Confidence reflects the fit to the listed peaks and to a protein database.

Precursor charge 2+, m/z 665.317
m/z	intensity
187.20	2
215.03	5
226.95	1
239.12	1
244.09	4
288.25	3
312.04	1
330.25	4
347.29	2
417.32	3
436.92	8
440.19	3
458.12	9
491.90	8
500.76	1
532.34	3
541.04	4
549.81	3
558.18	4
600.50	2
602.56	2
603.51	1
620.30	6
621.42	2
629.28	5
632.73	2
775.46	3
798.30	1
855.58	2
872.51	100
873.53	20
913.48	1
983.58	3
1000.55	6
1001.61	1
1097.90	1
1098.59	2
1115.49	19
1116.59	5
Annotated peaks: 288.25 y2, 417.32 y3, 532.34 y4, 775.46 y6, 872.51 y7, 436.92 y7²⁺, 1000.55 y8, 1115.49 y9, 330.25 b3, 458.12 b4, 913.48 b8, 629.28 y5-NH3, 983.58 y8-NH3, 491.90 y8-H2O²⁺, 1098.59 y9-NH3, 440.19 b4-H2O, 187.20 a2, 873.53 y7 M+1, 1001.61 y8 M+1, 1116.59 y9 M+1
Peptide matches:
  TLDQPENDELR, probability 99%
Mods: none
Chemical formula: C54H88N16O23
Calculated monoisotopic mass: 1328.6208 Da
From protein: Ribonuclease P protein component (rnpA, P25814)
Protein's organism: Bacillus subtilis
Termini: one end was not made by the enzyme
Stretches of unproven order: T1-L2, E6-N7, L10-R11

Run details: The sample is from Bacillus subtilis subsp. subtilis str. 168. Sample details: strain: 168; material: cells; medium: LB; extract: anti-FLAG affinity pull-down, in-gel tryptic digest. Peptides were generated by digestion with trypsin. The instrument used was Q Exactive Plus. Fragments were measured at unit resolution, so match them within 0.5 m/z.